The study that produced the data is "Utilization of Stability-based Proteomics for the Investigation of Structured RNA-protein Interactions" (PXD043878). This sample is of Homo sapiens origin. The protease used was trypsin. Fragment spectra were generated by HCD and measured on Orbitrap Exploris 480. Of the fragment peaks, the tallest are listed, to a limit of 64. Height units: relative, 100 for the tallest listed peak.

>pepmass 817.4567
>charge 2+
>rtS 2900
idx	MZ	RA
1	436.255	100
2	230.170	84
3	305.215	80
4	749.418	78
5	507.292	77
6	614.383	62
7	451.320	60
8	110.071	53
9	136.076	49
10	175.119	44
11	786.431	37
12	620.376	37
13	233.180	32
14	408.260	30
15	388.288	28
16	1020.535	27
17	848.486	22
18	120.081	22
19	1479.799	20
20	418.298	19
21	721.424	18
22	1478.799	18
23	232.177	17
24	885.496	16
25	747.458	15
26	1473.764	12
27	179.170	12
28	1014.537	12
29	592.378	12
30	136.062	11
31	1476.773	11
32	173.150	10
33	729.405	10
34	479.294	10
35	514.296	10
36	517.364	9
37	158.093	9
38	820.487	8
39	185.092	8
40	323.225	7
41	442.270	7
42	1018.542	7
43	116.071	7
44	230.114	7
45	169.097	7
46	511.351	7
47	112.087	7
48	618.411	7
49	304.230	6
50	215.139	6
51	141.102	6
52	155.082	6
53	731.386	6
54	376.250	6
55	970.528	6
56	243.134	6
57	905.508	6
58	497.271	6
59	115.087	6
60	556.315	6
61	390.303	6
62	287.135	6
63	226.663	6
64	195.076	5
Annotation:
136.076: Y immonium
215.139: LE-CO internal
243.134: LE internal
305.215: cleaved tag
408.260: a(1)
436.255: b(1)
451.320: y(1)
479.294: a(2)
507.292: b(2)
592.378: a(3)
614.383: y(2)
620.376: b(3)
721.424: a(4)
729.405: y(3)
749.418: b(4)
786.431: y(4)
820.487: a(5)
848.486: b(5)
885.496: y(5)
905.508: b(6)
1014.537: y(6)
1020.535: b(7)
Assignment: [TMTpro]-MALEVGDYK[TMTpro], 0.99
Monoisotopic mass: 1632.9042 Da; Explained intensity: 57%; Protein's organism: Homo sapiens; Precursor neutral mass: 1632.899 Da